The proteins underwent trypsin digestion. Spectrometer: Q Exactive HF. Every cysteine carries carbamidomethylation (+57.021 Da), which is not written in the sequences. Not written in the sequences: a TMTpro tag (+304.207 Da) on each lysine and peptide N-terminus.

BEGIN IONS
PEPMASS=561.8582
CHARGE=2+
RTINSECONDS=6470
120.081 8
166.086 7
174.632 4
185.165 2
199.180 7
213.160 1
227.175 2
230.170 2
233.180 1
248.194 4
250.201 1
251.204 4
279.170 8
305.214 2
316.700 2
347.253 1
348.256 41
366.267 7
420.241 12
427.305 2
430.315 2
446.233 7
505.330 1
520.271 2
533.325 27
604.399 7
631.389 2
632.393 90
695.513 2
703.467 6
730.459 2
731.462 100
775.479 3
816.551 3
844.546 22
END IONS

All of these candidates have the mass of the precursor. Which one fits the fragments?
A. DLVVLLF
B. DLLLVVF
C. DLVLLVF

DLVVLLF, choice A. Matches (b and y ions) = 7 for A, 4 for B and 5 for C.

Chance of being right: 0.98
Matched peaks: 731.462 is b4; 632.393 is b3; 533.325 is b2; 844.546 is b5; 420.241 is b1; 279.170 is y2; 120.081 is immonium F; 166.086 is y1; 199.180 is int. LL-CO; 604.399 is a3; 703.467 is a4; 816.551 is a5; 227.175 is int. LL; 185.165 is int. LV-CO; 305.214 is cleaved tag; 505.330 is a2; 213.160 is int. LV